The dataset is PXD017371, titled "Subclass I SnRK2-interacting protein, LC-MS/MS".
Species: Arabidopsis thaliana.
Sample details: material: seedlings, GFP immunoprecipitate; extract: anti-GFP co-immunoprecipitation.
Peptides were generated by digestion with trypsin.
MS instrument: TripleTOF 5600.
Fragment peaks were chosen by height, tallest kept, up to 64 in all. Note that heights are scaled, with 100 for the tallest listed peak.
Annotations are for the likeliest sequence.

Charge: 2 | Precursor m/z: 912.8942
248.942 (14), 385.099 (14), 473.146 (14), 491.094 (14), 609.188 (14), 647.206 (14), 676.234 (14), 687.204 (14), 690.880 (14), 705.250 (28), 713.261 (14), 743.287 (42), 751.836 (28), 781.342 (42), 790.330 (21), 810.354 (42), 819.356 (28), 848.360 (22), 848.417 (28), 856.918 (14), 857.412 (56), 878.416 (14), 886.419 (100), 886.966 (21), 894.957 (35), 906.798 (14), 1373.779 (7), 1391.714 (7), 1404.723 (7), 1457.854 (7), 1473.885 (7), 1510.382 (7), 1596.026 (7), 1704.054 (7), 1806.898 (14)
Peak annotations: no ion series assigned
Ranking: no peptide assigned
Measured neutral mass: 1823.774 Da